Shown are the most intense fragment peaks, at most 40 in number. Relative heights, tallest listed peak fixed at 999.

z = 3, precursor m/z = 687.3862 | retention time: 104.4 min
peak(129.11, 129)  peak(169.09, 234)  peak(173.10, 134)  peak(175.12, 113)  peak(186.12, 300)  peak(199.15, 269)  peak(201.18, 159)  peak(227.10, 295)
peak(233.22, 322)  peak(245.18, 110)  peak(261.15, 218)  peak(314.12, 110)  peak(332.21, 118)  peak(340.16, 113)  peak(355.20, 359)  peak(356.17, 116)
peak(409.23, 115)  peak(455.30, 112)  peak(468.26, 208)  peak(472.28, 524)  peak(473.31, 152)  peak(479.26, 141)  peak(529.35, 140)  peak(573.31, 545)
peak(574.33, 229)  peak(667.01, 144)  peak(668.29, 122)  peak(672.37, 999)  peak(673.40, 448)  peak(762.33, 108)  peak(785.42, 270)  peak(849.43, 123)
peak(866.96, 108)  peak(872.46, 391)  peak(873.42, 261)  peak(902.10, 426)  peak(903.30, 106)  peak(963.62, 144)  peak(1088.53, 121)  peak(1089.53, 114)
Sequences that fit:
1. LIQLMYSPELSIVTPSLR - 99%
Chemical formula: C94H158N22O27S; Theoretical neutral mass: 2059.1387 Da; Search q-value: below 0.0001
Peak labels: y1 (175.12), a2 (199.15), b2 (227.10), b3 (355.20), b3 13C (356.17), y4-NH3 (455.30), b4 (468.26), y4 (472.28), y4 13C (473.31), b9-H2O 2+ (529.35), y5 (573.31), y5 13C (574.33), y6 (672.37), y6 13C (673.40), b6 (762.33), y7 (785.42), b7 (849.43), y8 (872.46), y8 13C (873.42)

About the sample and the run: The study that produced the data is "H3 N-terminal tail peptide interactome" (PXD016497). Sample: Xenopus laevis. Sample conditions: material: egg extract; extract: biotinylated H3.3 N-terminal tail peptide pull-down, streptavidin beads. Proteins were proteolysed with trypsin. The mass spectrometer used was Orbitrap Fusion, with HCD as the fragmentation method. Fragment masses are of low resolution, good to about 0.5 m/z.